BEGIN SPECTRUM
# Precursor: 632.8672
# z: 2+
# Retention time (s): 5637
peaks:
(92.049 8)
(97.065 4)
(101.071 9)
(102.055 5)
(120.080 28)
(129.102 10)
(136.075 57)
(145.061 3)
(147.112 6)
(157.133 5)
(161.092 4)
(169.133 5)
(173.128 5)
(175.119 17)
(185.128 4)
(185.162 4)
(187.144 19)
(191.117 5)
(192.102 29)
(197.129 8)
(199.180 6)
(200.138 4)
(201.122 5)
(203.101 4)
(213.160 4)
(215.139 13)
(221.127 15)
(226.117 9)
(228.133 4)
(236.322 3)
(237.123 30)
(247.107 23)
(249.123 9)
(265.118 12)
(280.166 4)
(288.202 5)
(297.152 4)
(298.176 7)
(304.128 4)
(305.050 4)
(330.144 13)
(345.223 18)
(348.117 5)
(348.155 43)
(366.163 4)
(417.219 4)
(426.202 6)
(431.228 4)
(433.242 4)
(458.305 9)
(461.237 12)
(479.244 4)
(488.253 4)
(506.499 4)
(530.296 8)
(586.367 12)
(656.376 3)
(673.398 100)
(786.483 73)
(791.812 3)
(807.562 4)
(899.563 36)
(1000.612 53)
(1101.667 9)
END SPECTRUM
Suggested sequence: YTTLISQLGLR
Est. probability: 0.99
Close rivals: none
Monoisotopic mass: 1263.7187 Da
Precursor error: +0.9 ppm
Share of listed intensity explained: 70%
Bond coverage: 10 of 10
Fragment matches: 673.398 (y6); 786.483 (y7); 136.075 (imm. Y); 1000.612 (y9); 348.155 (b3-18); 899.563 (y8); 237.123 (a2); 247.107 (b2-18); 187.144 (internal-TL-28); 345.223 (y3); 175.119 (y1); 215.139 (internal-TL); 265.118 (b2); 461.237 (b4-18); 586.367 (y5); 458.305 (y4); 1101.667 (y10); 101.071 (imm. Q); 197.129 (internal-TL-18); 288.202 (y2); 201.122 (internal-IS); 173.128 (internal-IS-28); 479.244 (b4); 366.163 (b3); 203.101 (internal-TT); 656.376 (y6-17)

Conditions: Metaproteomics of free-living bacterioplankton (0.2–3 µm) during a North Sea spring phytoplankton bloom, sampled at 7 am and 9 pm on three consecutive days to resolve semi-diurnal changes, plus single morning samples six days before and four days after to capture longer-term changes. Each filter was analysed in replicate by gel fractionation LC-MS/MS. Conditions of this sample: organism: bacterioplankton community (unclassified bacteria); material: seawater, 0.2-3 µm filter fraction (free-living bacteria); setting: coastal North Sea, 1 m depth, spring phytoplankton bloom; time: sampling day 7; time of day: 9 pm (late); fraction: gel slice 19. Digestion protease: trypsin. Mass spectrometer: Q Exactive. Fragmentation method: HCD.